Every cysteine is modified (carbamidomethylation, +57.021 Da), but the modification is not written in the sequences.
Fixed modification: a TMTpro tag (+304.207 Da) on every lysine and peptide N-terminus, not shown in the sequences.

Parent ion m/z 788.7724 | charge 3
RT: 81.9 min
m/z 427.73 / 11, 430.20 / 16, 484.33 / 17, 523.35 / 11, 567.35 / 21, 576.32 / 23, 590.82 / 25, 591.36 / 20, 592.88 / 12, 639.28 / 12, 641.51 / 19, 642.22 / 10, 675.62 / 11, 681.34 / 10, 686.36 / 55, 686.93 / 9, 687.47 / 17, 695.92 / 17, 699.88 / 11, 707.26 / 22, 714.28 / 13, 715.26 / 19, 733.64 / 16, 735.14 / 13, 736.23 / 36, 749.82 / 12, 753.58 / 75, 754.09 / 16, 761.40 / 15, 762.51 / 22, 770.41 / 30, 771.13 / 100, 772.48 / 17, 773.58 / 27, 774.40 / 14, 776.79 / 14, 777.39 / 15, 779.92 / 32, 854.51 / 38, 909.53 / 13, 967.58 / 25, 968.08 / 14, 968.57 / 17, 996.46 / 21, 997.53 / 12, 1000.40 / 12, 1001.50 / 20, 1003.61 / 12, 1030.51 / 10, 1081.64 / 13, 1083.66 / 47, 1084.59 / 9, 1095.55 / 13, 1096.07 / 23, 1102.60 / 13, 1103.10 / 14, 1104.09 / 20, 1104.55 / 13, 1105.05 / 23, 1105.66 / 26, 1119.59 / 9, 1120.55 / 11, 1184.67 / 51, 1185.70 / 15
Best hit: FAYPAINVTSSQTLHAALR
Certainty: 99%
Other possibilities: none
PTMs: only the fixed ones
Calculated monoisotopic mass: 2363.2922 Da
Intensity explained: 30%
Cleavages seen: 12 of 18
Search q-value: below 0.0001
Neutral mass: 2363.295 Da
Order not shown by the fragments: F1-A2, P4-A5, Q12-L14, A17-L18
Labelled peaks:
686.36 → b3+
1184.67 → y11+
1083.66 → y10+
854.51 → b5+
967.58 → b6+
1096.07 → b18++
567.35 → y5+
641.51 → b9++
430.20 → y4+
1185.70 → y11+ iso1
968.08 → b15++
909.53 → y8+
1081.64 → b7+
592.88 → y11++
1003.61 → b16++
699.88 → y13++
523.35 → b2+
1084.59 → y10+ iso1

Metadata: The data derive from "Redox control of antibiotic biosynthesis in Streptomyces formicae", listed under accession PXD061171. The material is from Streptomyces formicae. Experimental condition: material: whole-cell biomass; medium: SFM agar; time: 5 days growth. The protease used was trypsin. Instrument: Orbitrap Eclipse (fragmentation by CID). Fragment tolerance: 0.5 m/z.